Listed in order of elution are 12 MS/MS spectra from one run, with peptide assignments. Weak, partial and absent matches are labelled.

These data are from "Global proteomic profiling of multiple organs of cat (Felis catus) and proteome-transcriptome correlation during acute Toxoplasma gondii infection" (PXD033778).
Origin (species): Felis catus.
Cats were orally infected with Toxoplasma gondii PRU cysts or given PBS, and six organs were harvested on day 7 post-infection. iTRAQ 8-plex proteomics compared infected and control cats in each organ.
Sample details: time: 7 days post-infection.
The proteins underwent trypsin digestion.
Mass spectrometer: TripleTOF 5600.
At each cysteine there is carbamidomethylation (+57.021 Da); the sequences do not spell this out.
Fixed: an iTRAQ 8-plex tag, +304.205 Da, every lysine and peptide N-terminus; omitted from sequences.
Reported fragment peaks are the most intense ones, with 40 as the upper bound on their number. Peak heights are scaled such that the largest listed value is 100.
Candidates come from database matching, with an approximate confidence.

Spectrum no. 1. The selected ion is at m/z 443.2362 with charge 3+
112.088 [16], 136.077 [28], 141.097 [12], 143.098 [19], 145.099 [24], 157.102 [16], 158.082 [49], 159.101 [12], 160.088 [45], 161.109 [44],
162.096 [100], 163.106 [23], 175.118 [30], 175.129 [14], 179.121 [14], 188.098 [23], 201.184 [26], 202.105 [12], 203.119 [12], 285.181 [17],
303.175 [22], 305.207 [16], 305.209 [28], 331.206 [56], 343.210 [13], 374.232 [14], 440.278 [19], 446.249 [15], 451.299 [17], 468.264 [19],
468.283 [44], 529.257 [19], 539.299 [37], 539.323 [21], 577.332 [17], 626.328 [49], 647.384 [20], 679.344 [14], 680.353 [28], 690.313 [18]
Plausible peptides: no peptide assigned
Precursor neutral mass: 1326.687 Da

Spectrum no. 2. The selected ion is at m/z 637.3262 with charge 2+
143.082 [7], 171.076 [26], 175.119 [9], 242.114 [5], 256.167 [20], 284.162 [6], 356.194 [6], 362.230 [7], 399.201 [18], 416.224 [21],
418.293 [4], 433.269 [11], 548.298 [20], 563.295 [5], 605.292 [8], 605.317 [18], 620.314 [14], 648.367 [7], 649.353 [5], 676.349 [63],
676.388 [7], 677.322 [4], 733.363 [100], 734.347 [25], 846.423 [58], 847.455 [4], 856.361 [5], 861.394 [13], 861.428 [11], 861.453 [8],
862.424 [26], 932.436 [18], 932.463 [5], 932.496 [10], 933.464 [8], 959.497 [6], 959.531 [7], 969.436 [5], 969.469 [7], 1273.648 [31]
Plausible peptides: no peptide assigned
Precursor neutral mass: 1272.638 Da

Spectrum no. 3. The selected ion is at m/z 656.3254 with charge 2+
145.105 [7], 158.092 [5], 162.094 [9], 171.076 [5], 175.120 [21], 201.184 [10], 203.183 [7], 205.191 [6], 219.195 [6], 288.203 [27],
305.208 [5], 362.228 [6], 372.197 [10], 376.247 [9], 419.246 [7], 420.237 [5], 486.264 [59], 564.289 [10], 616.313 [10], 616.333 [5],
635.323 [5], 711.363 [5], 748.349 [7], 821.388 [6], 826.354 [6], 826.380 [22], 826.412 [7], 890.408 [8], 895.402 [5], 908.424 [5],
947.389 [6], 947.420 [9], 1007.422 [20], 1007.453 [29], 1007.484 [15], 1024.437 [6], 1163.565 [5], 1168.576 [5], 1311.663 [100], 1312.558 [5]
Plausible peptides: none found
Precursor neutral mass: 1310.636 Da

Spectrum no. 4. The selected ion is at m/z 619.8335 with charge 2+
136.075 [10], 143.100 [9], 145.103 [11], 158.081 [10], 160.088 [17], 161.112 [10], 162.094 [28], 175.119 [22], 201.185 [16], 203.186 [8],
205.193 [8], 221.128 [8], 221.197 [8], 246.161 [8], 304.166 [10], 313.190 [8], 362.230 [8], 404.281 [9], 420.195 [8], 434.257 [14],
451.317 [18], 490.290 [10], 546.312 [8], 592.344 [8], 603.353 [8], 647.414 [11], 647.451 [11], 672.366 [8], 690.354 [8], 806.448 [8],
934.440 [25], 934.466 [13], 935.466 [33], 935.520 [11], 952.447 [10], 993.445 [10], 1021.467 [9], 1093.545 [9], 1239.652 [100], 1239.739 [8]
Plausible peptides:
1. EWEITTR 0.35
2. EATSGRSAR 0.20
Different peptides fit this precursor.
Precursor neutral mass: 1237.652 Da
Fragment assignments (top candidate):
136.075 [10] <?>, 143.100 [9] <?>, 145.103 [11] <?>, 158.081 [10] <?>, 160.088 [17] <?>, 161.112 [10] <?>, 162.094 [28] <?>, 175.119 [22] <y1>, 201.185 [16] <?>, 203.186 [8] <?>,
205.193 [8] <?>, 221.128 [8] <?>, 221.197 [8] <?>, 246.161 [8] <?>, 304.166 [10] <?>, 313.190 [8] <?>, 362.230 [8] <?>, 404.281 [9] <?>, 420.195 [8] <?>, 434.257 [14] <b1>,
451.317 [18] <?>, 490.290 [10] <y4>, 546.312 [8] <?>, 592.344 [8] <a2>, 603.353 [8] <?>, 647.414 [11] <?>, 647.451 [11] <?>, 672.366 [8] <?>, 690.354 [8] <?>, 806.448 [8] <?>,
934.440 [25] <?>, 934.466 [13] <?>, 935.466 [33] <?>, 935.520 [11] <?>, 952.447 [10] <?>, 993.445 [10] <?>, 1021.467 [9] <?>, 1093.545 [9] <?>, 1239.652 [100] <?>, 1239.739 [8] <?>

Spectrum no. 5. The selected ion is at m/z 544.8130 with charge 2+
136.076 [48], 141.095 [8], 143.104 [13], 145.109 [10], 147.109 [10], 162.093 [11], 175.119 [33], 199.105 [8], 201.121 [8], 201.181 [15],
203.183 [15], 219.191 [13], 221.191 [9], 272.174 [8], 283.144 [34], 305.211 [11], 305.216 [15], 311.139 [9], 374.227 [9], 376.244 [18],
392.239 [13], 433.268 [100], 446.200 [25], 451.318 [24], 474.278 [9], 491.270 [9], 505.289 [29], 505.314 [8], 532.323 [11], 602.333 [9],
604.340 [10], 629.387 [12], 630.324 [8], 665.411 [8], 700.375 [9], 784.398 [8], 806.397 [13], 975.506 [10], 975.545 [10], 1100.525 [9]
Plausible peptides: not identified
Precursor neutral mass: 1087.611 Da

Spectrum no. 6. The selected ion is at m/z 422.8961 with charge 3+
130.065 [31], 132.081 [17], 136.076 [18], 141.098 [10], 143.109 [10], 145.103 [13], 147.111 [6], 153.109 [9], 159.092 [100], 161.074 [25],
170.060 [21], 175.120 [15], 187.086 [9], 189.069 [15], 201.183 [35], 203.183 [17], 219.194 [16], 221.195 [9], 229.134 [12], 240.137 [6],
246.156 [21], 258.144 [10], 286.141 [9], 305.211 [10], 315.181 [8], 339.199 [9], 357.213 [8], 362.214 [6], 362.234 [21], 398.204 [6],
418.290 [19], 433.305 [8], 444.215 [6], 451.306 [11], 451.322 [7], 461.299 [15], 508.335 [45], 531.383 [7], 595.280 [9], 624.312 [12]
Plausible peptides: unassigned
Precursor neutral mass: 1265.666 Da

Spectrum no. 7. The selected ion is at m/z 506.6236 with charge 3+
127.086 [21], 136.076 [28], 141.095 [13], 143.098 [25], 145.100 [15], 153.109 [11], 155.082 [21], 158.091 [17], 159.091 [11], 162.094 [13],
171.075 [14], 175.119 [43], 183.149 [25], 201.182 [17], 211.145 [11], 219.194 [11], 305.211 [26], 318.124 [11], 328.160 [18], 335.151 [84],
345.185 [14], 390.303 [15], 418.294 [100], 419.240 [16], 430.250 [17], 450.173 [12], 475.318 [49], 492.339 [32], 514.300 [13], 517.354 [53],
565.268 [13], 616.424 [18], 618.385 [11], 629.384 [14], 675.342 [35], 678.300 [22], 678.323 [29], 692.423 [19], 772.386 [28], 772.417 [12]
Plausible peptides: no peptide assigned
Precursor neutral mass: 1516.849 Da

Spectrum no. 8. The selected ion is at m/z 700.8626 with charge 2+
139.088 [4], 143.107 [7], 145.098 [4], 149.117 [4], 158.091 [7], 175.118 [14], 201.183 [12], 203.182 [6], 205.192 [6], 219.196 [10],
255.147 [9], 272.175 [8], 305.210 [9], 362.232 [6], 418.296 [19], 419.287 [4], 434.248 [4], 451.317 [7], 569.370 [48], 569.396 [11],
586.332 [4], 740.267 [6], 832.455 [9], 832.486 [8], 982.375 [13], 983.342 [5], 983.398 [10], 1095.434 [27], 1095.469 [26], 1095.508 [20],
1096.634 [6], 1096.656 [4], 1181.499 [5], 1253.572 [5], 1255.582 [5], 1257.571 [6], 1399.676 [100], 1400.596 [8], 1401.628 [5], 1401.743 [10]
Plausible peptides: no reliable match
Precursor neutral mass: 1399.711 Da

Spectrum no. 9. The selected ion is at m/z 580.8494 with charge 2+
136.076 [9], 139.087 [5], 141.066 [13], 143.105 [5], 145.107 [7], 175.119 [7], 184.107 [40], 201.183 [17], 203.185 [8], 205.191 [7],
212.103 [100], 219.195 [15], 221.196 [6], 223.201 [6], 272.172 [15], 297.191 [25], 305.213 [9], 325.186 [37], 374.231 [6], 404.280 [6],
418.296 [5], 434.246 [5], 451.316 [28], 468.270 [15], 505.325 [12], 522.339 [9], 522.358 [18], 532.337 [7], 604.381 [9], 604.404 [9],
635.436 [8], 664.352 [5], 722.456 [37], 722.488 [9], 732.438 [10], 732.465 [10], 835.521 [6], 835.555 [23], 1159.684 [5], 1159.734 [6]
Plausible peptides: unidentified
Precursor neutral mass: 1159.684 Da

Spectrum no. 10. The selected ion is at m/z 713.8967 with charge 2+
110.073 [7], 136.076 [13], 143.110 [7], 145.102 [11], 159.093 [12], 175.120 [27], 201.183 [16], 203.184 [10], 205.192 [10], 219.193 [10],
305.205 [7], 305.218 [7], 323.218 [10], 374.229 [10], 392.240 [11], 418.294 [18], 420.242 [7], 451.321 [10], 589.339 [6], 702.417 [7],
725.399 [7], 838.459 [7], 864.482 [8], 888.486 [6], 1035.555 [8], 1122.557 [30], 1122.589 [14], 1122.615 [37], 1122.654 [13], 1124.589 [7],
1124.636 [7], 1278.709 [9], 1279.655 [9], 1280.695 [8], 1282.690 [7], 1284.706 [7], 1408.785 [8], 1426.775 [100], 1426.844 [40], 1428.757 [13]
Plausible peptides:
1. SFRVVETER 0.45
2. LGPCRVHAGR 0.15
Different peptides fit this precursor.
Precursor neutral mass: 1425.779 Da
Fragment assignments (top candidate):
110.073 [7] <?>, 136.076 [13] <?>, 143.110 [7] <?>, 145.102 [11] <?>, 159.093 [12] <?>, 175.120 [27] <y1>, 201.183 [16] <?>, 203.184 [10] <?>, 205.192 [10] <?>, 219.193 [10] <?>,
305.205 [7] <?>, 305.218 [7] <?>, 323.218 [10] <?>, 374.229 [10] <?>, 392.240 [11] <b1>, 418.294 [18] <?>, 420.242 [7] <?>, 451.321 [10] <?>, 589.339 [6] <?>, 702.417 [7] <?>,
725.399 [7] <?>, 838.459 [7] <?>, 864.482 [8] <?>, 888.486 [6] <y7>, 1035.555 [8] <y8>, 1122.557 [30] <?>, 1122.589 [14] <?>, 1122.615 [37] <?>, 1122.654 [13] <?>, 1124.589 [7] <?>,
1124.636 [7] <?>, 1278.709 [9] <?>, 1279.655 [9] <?>, 1280.695 [8] <?>, 1282.690 [7] <?>, 1284.706 [7] <?>, 1408.785 [8] <?>, 1426.775 [100] <?>, 1426.844 [40] <?>, 1428.757 [13] <?>

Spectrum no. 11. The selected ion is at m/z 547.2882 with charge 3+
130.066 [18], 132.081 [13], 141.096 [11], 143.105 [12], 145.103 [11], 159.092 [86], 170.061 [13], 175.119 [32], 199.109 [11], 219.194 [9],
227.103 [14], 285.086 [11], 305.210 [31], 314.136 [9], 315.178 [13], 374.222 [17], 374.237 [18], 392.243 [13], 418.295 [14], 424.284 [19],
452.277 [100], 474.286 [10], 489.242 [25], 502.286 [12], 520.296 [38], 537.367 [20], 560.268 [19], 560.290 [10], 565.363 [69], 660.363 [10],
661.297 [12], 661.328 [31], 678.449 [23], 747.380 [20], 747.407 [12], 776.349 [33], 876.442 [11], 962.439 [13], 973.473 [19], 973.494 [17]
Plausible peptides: no reliable match
Precursor neutral mass: 1638.843 Da

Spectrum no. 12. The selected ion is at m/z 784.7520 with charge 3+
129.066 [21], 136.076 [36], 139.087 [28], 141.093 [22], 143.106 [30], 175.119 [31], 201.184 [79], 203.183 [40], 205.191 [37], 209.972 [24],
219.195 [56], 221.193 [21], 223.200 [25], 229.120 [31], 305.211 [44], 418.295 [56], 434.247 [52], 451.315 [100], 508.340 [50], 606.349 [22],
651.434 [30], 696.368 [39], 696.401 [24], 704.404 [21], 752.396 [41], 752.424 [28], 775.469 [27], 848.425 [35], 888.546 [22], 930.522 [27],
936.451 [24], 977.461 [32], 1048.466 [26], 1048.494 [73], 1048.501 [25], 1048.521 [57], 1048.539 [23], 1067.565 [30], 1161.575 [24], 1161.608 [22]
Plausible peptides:
1. EEVGEEAIVELVENGK 0.65
Precursor neutral mass: 2351.234 Da
Fragment assignments:
129.066 [21] <?>, 136.076 [36] <?>, 139.087 [28] <?>, 141.093 [22] <?>, 143.106 [30] <?>, 175.119 [31] <?>, 201.184 [79] <?>, 203.183 [40] <?>, 205.191 [37] <?>, 209.972 [24] <?>,
219.195 [56] <?>, 221.193 [21] <?>, 223.200 [25] <?>, 229.120 [31] <?>, 305.211 [44] <tag ion>, 418.295 [56] <?>, 434.247 [52] <b1>, 451.315 [100] <y1>, 508.340 [50] <y2>, 606.349 [22] <?>,
651.434 [30] <?>, 696.368 [39] <?>, 696.401 [24] <?>, 704.404 [21] <?>, 752.396 [41] <?>, 752.424 [28] <?>, 775.469 [27] <?>, 848.425 [35] <b5>, 888.546 [22] <?>, 930.522 [27] <?>,
936.451 [24] <?>, 977.461 [32] <b6>, 1048.466 [26] <?>, 1048.494 [73] <?>, 1048.501 [25] <b7>, 1048.521 [57] <?>, 1048.539 [23] <?>, 1067.565 [30] <?>, 1161.575 [24] <?>, 1161.608 [22] <b8>